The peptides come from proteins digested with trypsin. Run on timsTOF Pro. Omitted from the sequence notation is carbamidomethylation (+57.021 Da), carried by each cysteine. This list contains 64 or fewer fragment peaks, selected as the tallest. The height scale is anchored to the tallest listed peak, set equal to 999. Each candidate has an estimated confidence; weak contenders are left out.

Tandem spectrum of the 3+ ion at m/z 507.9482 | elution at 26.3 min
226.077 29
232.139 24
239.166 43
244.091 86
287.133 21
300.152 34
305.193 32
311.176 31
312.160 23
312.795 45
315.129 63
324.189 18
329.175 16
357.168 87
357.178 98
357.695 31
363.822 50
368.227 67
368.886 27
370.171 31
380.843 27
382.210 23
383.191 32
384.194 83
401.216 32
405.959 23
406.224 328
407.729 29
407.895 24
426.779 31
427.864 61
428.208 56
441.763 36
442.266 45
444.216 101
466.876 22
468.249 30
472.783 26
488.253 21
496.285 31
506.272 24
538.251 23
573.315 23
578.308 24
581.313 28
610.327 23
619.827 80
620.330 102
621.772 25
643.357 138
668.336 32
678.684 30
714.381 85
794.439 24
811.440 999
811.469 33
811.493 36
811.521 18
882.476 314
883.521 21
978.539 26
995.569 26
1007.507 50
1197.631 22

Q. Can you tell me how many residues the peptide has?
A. 16 amino acid residues.

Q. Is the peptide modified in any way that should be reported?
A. The answer is no.

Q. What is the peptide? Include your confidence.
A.
1) AVIGADLAPAAKPDGR - 0.99

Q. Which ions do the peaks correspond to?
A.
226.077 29 unassigned
232.139 24 y2
239.166 43 unassigned
244.091 86 int GAD
287.133 21 unassigned
300.152 34 int ADL
305.193 32 unassigned
311.176 31 unassigned
312.160 23 unassigned
312.795 45 unassigned
315.129 63 unassigned
324.189 18 unassigned
329.175 16 unassigned
357.168 87 unassigned
357.178 98 int IGAD
357.695 31 y7^2+
363.822 50 unassigned
368.227 67 int PAAK
368.886 27 unassigned
370.171 31 unassigned
380.843 27 unassigned
382.210 23 unassigned
383.191 32 unassigned
384.194 83 unassigned
401.216 32 unassigned
405.959 23 unassigned
406.224 328 y8^2+
407.729 29 unassigned
407.895 24 unassigned
426.779 31 unassigned
427.864 61 unassigned
428.208 56 unassigned
441.763 36 unassigned
442.266 45 unassigned
444.216 101 y4
466.876 22 unassigned
468.249 30 unassigned
472.783 26 unassigned
488.253 21 unassigned
496.285 31 unassigned
506.272 24 unassigned
538.251 23 unassigned
573.315 23 unassigned
578.308 24 unassigned
581.313 28 unassigned
610.327 23 unassigned
619.827 80 y13^2+
620.330 102 y13^2+ isotope
621.772 25 unassigned
643.357 138 y6
668.336 32 unassigned
678.684 30 unassigned
714.381 85 y7
794.439 24 unassigned
811.440 999 y8
811.469 33 unassigned
811.493 36 unassigned
811.521 18 unassigned
882.476 314 y9
883.521 21 unassigned
978.539 26 y10-17
995.569 26 y10
1007.507 50 unassigned
1197.631 22 unassigned